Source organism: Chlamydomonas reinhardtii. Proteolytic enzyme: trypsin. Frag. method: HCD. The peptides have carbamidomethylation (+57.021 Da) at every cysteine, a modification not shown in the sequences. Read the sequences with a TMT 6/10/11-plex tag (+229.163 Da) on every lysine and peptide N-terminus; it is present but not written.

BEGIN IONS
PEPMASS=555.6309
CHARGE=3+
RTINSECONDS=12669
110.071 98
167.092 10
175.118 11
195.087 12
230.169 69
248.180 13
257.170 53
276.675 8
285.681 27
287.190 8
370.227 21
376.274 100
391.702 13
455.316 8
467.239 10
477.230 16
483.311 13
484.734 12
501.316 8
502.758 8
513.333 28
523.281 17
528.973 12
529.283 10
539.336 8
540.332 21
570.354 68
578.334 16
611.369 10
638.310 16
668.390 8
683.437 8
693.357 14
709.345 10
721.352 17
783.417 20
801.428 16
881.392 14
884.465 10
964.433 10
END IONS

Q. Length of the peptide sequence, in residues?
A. It has 12 residues.

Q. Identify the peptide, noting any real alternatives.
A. GT[Phospho]LGAGDTLGHK, probability 0.99

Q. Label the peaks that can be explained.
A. 376.274 = y1, 110.071 = H immonium, 230.169 = cleaved tag, 570.354 = y3, 257.170 = y2(2+), 513.333 = y2, 285.681 = y3(2+), 540.332 = b4-H3PO4, 370.227 = b2-H3PO4, 783.417 = b7-H3PO4, 638.310 = b4, 881.392 = b7, 483.311 = b3-H3PO4, 195.087 = internal-GH, 709.345 = b5, 167.092 = internal-GH-CO, 884.465 = b8-H3PO4, 611.369 = b5-H3PO4, 964.433 = b8-H2O, 683.437 = y4, 668.390 = b6-H3PO4, 287.190 = b1

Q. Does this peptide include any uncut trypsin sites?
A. No, none.

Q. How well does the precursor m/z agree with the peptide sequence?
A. The calculated m/z equals 555.6306; accordingly, the error equals +0.5 ppm.